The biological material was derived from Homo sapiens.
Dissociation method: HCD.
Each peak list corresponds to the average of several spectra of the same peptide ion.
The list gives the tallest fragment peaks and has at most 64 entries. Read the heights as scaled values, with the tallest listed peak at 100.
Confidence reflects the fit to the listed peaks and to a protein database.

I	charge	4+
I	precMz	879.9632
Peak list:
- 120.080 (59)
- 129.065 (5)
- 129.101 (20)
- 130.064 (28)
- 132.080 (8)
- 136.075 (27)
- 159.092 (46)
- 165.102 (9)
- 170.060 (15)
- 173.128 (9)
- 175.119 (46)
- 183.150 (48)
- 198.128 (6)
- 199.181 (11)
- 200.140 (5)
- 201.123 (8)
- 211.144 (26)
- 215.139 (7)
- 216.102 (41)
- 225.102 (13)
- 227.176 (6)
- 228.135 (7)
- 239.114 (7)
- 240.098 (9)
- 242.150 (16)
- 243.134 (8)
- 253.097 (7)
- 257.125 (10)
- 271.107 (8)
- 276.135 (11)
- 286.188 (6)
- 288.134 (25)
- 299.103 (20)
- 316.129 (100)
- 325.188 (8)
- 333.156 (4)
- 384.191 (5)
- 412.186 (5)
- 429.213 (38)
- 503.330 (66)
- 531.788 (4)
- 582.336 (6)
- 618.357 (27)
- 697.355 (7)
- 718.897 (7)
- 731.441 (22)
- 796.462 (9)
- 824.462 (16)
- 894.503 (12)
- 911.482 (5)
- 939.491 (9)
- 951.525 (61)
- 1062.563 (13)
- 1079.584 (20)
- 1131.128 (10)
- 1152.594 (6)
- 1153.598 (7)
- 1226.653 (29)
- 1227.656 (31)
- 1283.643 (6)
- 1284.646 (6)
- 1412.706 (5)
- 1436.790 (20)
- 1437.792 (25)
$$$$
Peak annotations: b2+ (316.129); y4+ (503.330); y8+ (951.525); immonium F (120.080); PI-CO internal (183.150); y1+ (175.119); immonium W (159.092); b3+ (429.213); y10+ M+1 (1227.656); y10+ (1226.653); y5+ (618.357); immonium Y (136.075); PI internal (211.144); a2+ (288.134); y12+ M+1 (1437.792); y6+ (731.441); y9+ (1079.584); y12+ (1436.790); LQ internal (242.150); y9-NH3+ (1062.563); y7+ (894.503); FQ internal (276.135); LL-CO internal (199.181); QQ internal (257.125); SL-CO internal (173.128); EL internal (243.134); SL internal (201.123); PIN internal (325.188); EL-CO internal (215.139); y12++ (718.897); IN internal (228.135); LL internal (227.176); y2-NH3+ (286.188); y3-NH3++ (200.140); y9-NH3++ (531.788); FQG internal (333.156)
Interpretation: WELLQQMNVDTRPINLEPIFQGYIDSLKR
How sure: fairly confident
Modifications: none
Molecular formula: C159H250N42O46S
Bonds covered: 11 of 28